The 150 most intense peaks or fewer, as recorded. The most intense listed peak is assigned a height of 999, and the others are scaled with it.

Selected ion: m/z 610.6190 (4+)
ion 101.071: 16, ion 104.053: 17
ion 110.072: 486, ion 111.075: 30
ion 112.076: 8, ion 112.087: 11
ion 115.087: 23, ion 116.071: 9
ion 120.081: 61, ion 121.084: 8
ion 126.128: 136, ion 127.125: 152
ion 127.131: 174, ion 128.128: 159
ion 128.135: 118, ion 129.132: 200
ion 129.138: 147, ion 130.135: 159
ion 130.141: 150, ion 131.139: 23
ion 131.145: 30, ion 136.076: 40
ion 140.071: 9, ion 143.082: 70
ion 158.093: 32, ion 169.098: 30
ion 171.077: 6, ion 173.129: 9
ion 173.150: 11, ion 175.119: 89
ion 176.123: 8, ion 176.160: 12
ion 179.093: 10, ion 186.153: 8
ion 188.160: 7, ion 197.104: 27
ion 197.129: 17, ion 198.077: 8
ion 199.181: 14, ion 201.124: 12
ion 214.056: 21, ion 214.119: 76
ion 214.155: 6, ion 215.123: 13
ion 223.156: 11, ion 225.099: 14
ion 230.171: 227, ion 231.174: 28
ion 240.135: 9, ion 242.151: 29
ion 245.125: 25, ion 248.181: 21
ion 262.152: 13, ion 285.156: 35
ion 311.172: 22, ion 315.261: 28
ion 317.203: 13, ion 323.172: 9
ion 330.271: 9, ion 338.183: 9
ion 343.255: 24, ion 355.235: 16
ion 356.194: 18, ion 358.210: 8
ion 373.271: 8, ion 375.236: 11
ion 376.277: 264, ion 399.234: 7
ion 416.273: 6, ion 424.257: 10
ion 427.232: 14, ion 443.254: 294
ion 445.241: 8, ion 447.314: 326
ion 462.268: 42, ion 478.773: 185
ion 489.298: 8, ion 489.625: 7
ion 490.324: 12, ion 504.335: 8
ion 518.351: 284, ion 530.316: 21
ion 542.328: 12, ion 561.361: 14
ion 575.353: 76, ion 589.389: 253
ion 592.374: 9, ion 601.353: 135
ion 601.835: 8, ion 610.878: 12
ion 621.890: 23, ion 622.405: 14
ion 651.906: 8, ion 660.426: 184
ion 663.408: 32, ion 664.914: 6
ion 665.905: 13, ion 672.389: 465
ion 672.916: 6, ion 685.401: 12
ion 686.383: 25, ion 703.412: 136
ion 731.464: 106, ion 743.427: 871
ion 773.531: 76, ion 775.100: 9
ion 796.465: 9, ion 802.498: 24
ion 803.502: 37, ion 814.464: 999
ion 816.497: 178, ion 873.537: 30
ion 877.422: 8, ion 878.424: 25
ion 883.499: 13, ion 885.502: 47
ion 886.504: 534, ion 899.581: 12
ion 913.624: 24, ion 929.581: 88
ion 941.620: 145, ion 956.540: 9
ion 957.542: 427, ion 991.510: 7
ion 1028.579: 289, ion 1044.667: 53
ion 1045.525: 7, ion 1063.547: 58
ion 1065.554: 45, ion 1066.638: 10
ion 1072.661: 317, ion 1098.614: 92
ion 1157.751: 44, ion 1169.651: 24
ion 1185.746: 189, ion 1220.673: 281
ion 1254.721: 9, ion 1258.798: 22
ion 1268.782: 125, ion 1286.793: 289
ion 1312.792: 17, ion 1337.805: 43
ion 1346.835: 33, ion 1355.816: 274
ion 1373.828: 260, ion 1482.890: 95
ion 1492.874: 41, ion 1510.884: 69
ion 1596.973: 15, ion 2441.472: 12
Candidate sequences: {"(+229.16)-SVK(+229.16)PAMITSHLIQLSLSR": "99%"}
PTMs: a TMT 6/10/11-plex tag on the N-terminus and a TMT 6/10/11-plex tag on K3 | Formula: C103[13C]8H193N27[15N]2O29S | Matched intensity: 41% | Species: Homo sapiens | Measured neutral mass: 2438.447 Da
Ions assigned: 101.071: imm. Q, 104.053: imm. M, 110.072: imm. H, 111.075: imm. H iso1, 112.087: imm. R-17, 126.128: reporter, 127.125: reporter, 127.131: reporter, 128.128: reporter, 128.135: reporter, 129.132: reporter, 129.138: reporter, 130.135: reporter, 130.141: reporter, 131.139: reporter, 131.145: reporter, 158.093: y1-17, 175.119: y1, 176.123: y1 iso1, 230.171: intact tag, 231.174: intact tag iso1, 245.125: y2-17, 262.152: y2, 317.203: b1, 338.183: internal SHL, 355.235: internal LIQ, 358.210: y3-17, 375.236: y3, 416.273: b2, 445.241: y4-17, 462.268: y4, 575.353: y5, 685.401: y6-18, 686.383: y6-17, 703.412: y6, 773.531: b3, 816.497: y7, 913.624: a5, 929.581: y8, 941.620: b5, 1044.667: a6, 1066.638: y9, 1072.661: b6, 1157.751: a7, 1185.746: b7, 1254.721: y11, 1258.798: a8, 1268.782: b8-18, 1286.793: b8, 1355.816: b9-18, 1373.828: b9, 1482.890: a10, 1492.874: b10-18, 1510.884: b10

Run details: Sample species: Homo sapiens. Sample details: strain: iPSC line with NKX2-1 GFP and SFTPC tdTomato reporters; material: iPSC-derived alveolar epithelial type 2 cells; genotype: doxycycline-inducible KRAS G12D in AAVS1; extract: whole proteome; tmt mix: doxycycline vs vehicle. Proteins were digested with trypsin. Spectrometer: Q Exactive HF-X. Processing: isotope clusters collapsed and converted to charge 1; other peaks left as measured.